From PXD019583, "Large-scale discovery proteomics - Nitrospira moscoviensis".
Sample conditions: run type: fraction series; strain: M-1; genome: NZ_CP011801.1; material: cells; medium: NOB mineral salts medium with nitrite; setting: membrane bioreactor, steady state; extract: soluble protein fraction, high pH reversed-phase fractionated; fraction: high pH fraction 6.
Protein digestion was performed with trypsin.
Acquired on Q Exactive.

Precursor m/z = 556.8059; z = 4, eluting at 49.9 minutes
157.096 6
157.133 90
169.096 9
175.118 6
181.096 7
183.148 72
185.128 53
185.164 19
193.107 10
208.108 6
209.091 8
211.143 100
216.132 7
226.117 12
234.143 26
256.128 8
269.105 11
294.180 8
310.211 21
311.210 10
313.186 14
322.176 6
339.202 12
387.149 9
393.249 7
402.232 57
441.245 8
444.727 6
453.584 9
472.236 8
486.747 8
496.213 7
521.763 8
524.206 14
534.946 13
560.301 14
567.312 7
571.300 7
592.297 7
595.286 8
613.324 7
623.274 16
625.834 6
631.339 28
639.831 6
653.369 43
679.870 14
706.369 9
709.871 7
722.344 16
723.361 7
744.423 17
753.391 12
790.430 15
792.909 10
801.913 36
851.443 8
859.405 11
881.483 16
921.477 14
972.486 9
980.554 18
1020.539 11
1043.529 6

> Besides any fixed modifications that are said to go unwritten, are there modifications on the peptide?
Negative.

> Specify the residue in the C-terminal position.
Lysine, K.

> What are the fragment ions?
ion	m/z
y2+	234.143
y4+	402.232
y6+	560.301
y7+	631.339
y8+	744.423
y9+	881.483
y9++	441.245
y10+	980.554
y14++	709.871
y15++	753.391
y16++	801.913
y16+++	534.946
y17++	851.443
y20++	1020.539
b2+	185.128
b3+	313.186
y2-H2O+	216.132
y4-NH3++	193.107
y7-H2O+	613.324
y16-H2O++	792.909
a2+	157.133
int. PA	169.096
int. PL-CO	183.148
int. PL	211.143
int. QP	226.117
int. GTP	256.128
int. PLV	310.211
int. IQP	339.202
int. PSSD	387.149
int. PSSDH	524.206
int. PSSDHV	623.274

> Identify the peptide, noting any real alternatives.
AIQPLVPSSDHVVHLAGTPASK (high, 99%)

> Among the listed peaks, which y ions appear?
y2, y4, y6, y7, y8, y9, y10, y14, y15, y16, y17 and y20.

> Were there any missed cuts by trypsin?
Missed sites: 0.

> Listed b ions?
b2 and b3.